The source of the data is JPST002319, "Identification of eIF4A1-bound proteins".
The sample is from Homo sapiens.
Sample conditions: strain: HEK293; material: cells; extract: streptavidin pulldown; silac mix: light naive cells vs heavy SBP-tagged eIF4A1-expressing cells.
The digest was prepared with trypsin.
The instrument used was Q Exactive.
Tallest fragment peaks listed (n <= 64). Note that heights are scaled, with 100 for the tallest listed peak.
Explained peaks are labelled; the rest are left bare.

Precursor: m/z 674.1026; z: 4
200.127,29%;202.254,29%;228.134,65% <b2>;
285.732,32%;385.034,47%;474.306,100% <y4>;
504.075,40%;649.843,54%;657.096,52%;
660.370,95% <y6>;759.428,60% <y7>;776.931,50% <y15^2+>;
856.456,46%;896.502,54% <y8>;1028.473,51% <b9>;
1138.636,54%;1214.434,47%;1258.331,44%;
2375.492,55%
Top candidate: VQAERPDTMLGVVC[+57.0215]GALHVADVSLR
ID confidence: fairly confident, 90%
Mods: carbamidomethylation on C14 | Elemental formula: C114H193N35O36S2 | Calculated monoisotopic mass: 2692.3789 Da | Backbone bonds with an ion: 7 of 24 | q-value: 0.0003 | Organism: Homo sapiens | Neutral mass: 2692.381 Da | Order not shown by the fragments: V1-Q2, A3-M9, G11-L17, A20-D21, V22-R25